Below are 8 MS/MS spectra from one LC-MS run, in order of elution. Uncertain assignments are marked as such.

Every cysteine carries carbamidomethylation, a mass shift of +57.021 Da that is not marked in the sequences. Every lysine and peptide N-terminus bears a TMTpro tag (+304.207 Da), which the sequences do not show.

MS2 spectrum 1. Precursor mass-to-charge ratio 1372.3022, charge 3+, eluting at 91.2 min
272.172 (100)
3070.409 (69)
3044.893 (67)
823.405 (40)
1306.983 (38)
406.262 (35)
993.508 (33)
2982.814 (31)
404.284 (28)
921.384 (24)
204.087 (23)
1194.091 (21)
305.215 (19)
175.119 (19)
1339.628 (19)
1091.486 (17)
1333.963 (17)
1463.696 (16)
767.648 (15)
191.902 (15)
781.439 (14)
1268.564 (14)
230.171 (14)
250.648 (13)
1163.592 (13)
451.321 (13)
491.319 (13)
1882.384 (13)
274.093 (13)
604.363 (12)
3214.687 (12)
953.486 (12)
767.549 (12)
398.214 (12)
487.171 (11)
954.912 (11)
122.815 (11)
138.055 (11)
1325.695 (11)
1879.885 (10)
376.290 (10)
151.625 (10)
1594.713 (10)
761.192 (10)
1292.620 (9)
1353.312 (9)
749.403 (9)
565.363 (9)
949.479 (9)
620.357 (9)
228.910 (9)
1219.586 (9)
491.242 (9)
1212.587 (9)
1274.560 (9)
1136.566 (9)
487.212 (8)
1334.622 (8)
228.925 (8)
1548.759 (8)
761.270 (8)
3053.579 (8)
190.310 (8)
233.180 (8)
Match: VSEEAESQQWDTSKGDQVS[Phospho]QNGLPAEQGS[Phospho]PR with an M+2 precursor
Probability correct: 30%
Next best: VSEEAESQQWDT[Phospho]SKGDQVSQN[Deamidated]GLPAEQGS[Phospho]PR with an M+1 precursor, probability 25%; VSEEAES[Phospho]QQWDTSKGDQVSQNGLPAEQGS[Phospho]PR with an M+2 precursor, probability 15%; VSEEAESQQWDTS[Phospho]KGDQVSQNGLPAEQGS[Phospho]PR with an M+2 precursor, probability 10%; none of these, probability 20%
Fragment assignments (first sequence):
| m/z | ion |
|---|---|
| 272.172 | y2+ |
| 823.405 | y8-H3PO4+ |
| 993.508 | y10-H3PO4+ |
| 404.284 | b1+ |
| 921.384 | y8+ |
| 305.215 | cleaved tag |
| 175.119 | y1+ |
| 1091.486 | y10+ |
| 491.319 | b2+ |
| 398.214 | y4-H3PO4+ |
| 376.290 | a1+ |
| 1292.620 | b9+ |
| 749.403 | b4+ |
| 949.479 | b6+ |
| 620.357 | b3+ |

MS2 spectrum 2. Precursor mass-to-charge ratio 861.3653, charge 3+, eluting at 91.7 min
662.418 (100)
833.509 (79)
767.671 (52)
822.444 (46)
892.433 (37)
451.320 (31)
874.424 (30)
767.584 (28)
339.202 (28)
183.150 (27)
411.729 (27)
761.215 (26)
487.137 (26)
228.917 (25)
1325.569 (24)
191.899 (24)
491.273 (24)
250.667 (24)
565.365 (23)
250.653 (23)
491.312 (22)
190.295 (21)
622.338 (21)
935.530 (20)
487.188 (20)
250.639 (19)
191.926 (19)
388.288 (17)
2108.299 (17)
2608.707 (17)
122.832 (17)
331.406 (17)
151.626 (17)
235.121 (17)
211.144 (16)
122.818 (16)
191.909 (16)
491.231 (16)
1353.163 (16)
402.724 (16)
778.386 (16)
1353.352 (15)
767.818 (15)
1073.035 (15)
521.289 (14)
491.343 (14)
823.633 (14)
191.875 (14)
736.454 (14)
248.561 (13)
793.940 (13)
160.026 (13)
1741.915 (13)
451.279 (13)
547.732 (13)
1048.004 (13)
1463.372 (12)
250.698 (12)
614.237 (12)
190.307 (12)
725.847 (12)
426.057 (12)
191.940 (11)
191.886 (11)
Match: SETSS[Phospho]NPS[Phospho]S[Phospho]PEICPNK
Probability correct: 45%
Next best: SETS[Phospho]SNPS[Phospho]S[Phospho]PEICPNK, probability 45%
Protein: Rap1 GTPase-activating protein 2 (Rap1gap2, Q5SVL6)
Fragment assignments (first sequence):
| m/z | ion |
|---|---|
| 662.418 | y3+ |
| 822.444 | y4+ |
| 892.433 | b6-H3PO4+ |
| 451.320 | y1+ |
| 411.729 | y4++ |
| 565.365 | y2+ |
| 622.338 | b3+ |
| 935.530 | y5+ |
| 778.386 | b5-H3PO4+ |
| 521.289 | b2+ |

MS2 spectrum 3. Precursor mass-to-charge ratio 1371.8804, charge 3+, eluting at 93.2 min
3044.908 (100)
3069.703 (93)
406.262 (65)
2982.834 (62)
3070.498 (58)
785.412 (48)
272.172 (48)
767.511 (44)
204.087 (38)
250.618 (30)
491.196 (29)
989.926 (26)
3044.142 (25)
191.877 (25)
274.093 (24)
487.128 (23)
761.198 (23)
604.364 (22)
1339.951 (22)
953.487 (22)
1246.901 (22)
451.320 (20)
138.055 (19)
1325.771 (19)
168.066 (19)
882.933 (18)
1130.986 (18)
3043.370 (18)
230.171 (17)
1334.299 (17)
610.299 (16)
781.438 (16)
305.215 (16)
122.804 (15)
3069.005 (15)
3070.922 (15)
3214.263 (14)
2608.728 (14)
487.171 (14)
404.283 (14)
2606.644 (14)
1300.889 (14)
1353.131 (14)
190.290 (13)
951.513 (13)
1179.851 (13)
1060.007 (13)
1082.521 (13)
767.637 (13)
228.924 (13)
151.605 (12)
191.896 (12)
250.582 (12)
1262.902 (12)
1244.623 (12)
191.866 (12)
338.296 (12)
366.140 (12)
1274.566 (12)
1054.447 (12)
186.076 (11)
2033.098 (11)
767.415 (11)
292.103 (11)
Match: TPTPLM[Oxidation]ANDS[Phospho]T[Phospho]ETS[Phospho]EAGEEEEDHEGDSENK
Probability correct: 30%
Next best: TPTPLM[Oxidation]ANDS[Phospho]TET[Phospho]S[Phospho]EAGEEEEDHEGDSENK, probability 20%; TPTPLM[Oxidation]ANDS[Phospho]T[Phospho]ET[Phospho]SEAGEEEEDHEGDSENK, probability 15%; TPTPLM[Oxidation]ANDST[Phospho]ET[Phospho]S[Phospho]EAGEEEEDHEGDSENK, probability 10%; none of these, probability 25%
Fragment assignments (first sequence):
| m/z | ion |
|---|---|
| 406.262 | b1+ |
| 989.926 | y15++ |
| 604.364 | b3+ |
| 953.487 | y6+ |
| 451.320 | y1+ |
| 610.299 | y8++ |
| 781.438 | y4+ |
| 305.215 | cleaved tag |
| 1082.521 | y7+ |
| 1244.623 | b9-NH3+ |
| 1054.447 | y16++ |

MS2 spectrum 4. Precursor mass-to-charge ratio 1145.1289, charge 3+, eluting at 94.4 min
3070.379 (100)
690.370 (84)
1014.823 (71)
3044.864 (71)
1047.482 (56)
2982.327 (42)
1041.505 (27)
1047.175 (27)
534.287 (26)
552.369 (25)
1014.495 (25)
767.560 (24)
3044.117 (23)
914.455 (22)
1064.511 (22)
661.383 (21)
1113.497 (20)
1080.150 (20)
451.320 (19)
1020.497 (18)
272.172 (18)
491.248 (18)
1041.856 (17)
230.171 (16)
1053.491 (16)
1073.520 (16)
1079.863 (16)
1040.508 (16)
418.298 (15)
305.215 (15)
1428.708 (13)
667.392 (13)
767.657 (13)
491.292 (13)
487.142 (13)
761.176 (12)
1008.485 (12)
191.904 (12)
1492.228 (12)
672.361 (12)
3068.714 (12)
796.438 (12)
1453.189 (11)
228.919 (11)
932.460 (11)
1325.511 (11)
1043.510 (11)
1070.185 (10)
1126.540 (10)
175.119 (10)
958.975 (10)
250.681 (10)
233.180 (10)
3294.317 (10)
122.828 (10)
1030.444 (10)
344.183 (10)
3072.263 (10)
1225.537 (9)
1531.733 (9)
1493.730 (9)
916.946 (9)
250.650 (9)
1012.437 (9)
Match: LQDS[Phospho]SDPDTGS[Phospho]EEEVSS[Phospho]RLS[Phospho]PPHSPR
Probability correct: 10%
Next best: LQDS[Phospho]SDPDTGSEEEVS[Phospho]S[Phospho]RLS[Phospho]PPHSPR, probability 10%; LQDS[Phospho]SDPDTGS[Phospho]EEEVS[Phospho]SRLS[Phospho]PPHSPR, probability 10%; LQDS[Phospho]SDPDT[Phospho]GSEEEVSS[Phospho]RLS[Phospho]PPHSPR, probability 5%; none of these, probability 65%
Fragment assignments (first sequence):
| m/z | ion |
|---|---|
| 690.370 | y6+ |
| 661.383 | b3+ |
| 272.172 | y2+ |
| 418.298 | b1+ |
| 305.215 | cleaved tag |
| 672.361 | y6-H2O+ |
| 932.460 | b6-H3PO4+ |
| 175.119 | y1+ |
| 1030.444 | b6+ |
| 1012.437 | b6-H2O+ |

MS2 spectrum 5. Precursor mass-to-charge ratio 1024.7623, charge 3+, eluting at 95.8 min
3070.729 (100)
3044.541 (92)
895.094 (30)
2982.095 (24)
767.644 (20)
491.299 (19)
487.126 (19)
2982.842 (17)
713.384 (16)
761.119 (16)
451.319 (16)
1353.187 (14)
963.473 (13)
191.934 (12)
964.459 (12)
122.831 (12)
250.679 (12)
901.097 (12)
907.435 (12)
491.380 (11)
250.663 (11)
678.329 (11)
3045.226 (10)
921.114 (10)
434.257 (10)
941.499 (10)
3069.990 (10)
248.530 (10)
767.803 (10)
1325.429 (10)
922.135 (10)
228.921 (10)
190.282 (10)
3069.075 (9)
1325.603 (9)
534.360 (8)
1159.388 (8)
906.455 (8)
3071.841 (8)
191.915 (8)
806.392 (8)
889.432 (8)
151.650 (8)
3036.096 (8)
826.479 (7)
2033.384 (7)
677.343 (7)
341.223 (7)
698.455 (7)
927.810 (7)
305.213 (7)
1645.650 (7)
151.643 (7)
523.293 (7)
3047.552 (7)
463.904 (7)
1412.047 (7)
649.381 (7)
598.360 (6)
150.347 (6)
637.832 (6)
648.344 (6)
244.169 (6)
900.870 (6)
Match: EENQTGPTT[Phospho]T[Phospho]PS[Phospho]DTQDLDM[Oxidation]K
Probability correct: 15%
Next best: EENQTGPT[Phospho]TT[Phospho]PS[Phospho]DTQDLDM[Oxidation]K, probability 15%; EENQTGPTTT[Phospho]PS[Phospho]DT[Phospho]QDLDM[Oxidation]K, probability 10%; EENQTGPT[Phospho]T[Phospho]T[Phospho]PSDTQDLDM[Oxidation]K, probability 10%; none of these, probability 50%
Fragment assignments (first sequence):
| m/z | ion |
|---|---|
| 713.384 | y3+ |
| 451.319 | y1+ |
| 963.473 | b6+ |
| 434.257 | b1+ |
| 941.499 | y5+ |
| 534.360 | y2-CH4SO+ |
| 906.455 | b5+ |
| 889.432 | b5-NH3+ |
| 826.479 | y4+ |
| 677.343 | b3+ |
| 305.213 | cleaved tag |
| 649.381 | y3-CH4SO+ |
| 598.360 | y2+ |

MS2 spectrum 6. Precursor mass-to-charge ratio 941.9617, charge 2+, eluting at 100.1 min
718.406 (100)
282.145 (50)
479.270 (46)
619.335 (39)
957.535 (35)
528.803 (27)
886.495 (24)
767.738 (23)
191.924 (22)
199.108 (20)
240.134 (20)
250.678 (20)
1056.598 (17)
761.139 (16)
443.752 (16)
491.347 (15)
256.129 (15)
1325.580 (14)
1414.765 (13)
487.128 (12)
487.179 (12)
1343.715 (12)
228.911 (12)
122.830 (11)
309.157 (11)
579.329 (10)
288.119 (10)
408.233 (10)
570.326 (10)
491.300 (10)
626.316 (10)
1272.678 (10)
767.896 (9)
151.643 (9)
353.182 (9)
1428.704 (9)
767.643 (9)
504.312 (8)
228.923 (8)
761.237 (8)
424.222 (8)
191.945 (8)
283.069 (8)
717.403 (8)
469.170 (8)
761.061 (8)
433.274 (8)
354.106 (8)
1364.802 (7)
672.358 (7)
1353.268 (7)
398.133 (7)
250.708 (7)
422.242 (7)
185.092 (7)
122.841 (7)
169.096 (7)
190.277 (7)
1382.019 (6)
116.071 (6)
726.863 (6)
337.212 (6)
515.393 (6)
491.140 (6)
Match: QADVPAAVTDAAATT[Phospho]P
Probability correct: 90%
Next best: QADVPAAVTDAAAT[Phospho]TP, probability 5%
Chemical formula: C71[13C]7H129N18[15N]2O31P | Protein: Neuromodulin (Gap43, P06837) | Order not shown by the fragments: P5-A6, T9-D10, T14-T15
Fragment assignments (first sequence):
| m/z | ion |
|---|---|
| 718.406 | b4+ |
| 619.335 | b3+ |
| 957.535 | b7+ |
| 886.495 | b6+ |
| 199.108 | y2-H3PO4+ |
| 240.134 | int PAA |
| 1056.598 | b8+ |
| 1414.765 | b12+ |
| 1343.715 | b11+ |
| 288.119 | int TDA |
| 1272.678 | b10+ |
| 504.312 | b2+ |
| 469.170 | y4+ |
| 433.274 | b1+ |
| 354.106 | int ATT[Phospho] |
| 398.133 | y3+ |
| 116.071 | y1+ |

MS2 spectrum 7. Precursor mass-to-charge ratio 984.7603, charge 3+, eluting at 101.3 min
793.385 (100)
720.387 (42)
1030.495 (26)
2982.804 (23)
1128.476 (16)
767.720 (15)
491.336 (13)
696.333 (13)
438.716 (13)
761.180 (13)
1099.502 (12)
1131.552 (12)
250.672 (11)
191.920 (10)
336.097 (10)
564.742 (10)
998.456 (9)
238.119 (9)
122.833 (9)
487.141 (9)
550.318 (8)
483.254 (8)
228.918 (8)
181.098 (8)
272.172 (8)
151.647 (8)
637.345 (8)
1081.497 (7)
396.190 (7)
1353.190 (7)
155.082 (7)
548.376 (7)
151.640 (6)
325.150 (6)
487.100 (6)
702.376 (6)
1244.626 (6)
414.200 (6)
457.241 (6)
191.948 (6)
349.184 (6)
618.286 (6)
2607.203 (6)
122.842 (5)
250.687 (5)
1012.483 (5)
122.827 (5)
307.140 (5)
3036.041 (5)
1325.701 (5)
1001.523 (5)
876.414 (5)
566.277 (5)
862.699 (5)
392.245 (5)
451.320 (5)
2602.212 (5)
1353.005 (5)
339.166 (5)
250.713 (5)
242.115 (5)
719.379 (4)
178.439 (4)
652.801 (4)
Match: SGTST[Phospho]PTT[Phospho]PGSTAITPGT[Phospho]PPSYSSR
Probability correct: 50%
Next best: SGTST[Phospho]PT[Phospho]TPGSTAITPGT[Phospho]PPSYSSR, probability 30%; SGTST[Phospho]PTTPGS[Phospho]TAITPGT[Phospho]PPSYSSR, probability 10%; SGTST[Phospho]PTTPGST[Phospho]AITPGT[Phospho]PPSYSSR, probability 5%
Protein: Microtubule-associated protein 2 (Map2, P20357)
Fragment assignments (first sequence):
| m/z | ion |
|---|---|
| 793.385 | y7+ |
| 720.387 | b5-H3PO4+ |
| 1030.495 | y10-H3PO4+ |
| 1128.476 | y10+ |
| 696.333 | y6+ |
| 438.716 | y8-H3PO4++ |
| 1099.502 | b8-H3PO4+ |
| 1131.552 | y11-H3PO4+ |
| 336.097 | int T[Phospho]PG |
| 564.742 | y10++ |
| 998.456 | b7-H2O+ |
| 550.318 | b3+ |
| 637.345 | b4+ |
| 155.082 | int PG |
| 1244.626 | y12-H3PO4+ |
| 414.200 | int PGSTA |
| 349.184 | y3+ |
| 566.277 | y11-H3PO4++ |
| 392.245 | b1+ |
| 242.115 | int PGS |

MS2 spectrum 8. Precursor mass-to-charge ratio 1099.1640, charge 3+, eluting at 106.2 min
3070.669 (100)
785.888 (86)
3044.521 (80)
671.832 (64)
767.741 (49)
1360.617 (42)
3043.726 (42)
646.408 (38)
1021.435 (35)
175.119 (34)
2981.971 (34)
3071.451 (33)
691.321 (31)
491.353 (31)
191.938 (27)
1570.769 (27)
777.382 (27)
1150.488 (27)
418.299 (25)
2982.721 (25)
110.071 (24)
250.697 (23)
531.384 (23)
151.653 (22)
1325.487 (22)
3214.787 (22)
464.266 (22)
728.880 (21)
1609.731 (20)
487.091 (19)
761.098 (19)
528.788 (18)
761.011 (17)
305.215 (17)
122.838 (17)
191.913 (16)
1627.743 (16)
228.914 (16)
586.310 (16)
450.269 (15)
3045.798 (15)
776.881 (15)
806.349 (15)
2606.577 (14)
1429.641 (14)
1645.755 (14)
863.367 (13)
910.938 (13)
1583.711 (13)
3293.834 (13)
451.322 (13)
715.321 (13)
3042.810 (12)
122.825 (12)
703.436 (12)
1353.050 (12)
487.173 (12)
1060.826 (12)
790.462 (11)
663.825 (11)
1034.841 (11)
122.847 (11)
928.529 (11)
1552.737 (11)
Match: LLN[Deamidated]GS[Phospho]HENGDLDPTSPLENTDCIQDR
Probability correct: 90%
Chemical formula: C126[13C]7H213N36[15N]2O55PS | Protein: Activating transcription factor 7-interacting protein 1 (Atf7ip, Q7TT18) | Order not shown by the fragments: S5-D12, P13-S15, P16-L17, N19-T20, C22-D25
Fragment assignments:
| m/z | ion |
|---|---|
| 1360.617 | y11+ |
| 646.408 | b3+ |
| 1021.435 | y8+ |
| 175.119 | y1+ |
| 691.321 | y5+ |
| 777.382 | b12-H3PO4++ iso1 |
| 1150.488 | y9+ |
| 418.299 | b1+ |
| 110.071 | imm. H |
| 531.384 | b2+ |
| 305.215 | cleaved tag |
| 1627.743 | y14-H2O+ |
| 776.881 | b12-H3PO4++ |
| 806.349 | y6+ |
| 1429.641 | y12-H2O+ |
| 1645.755 | y14+ |
| 715.321 | y12-H2O++ |
| 703.436 | b4+ |

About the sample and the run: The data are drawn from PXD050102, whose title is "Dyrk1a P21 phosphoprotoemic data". Taxonomy: Mus musculus. The proteins were cleaved with trypsin. How were the spectra acquired? On Orbitrap Fusion, using HCD.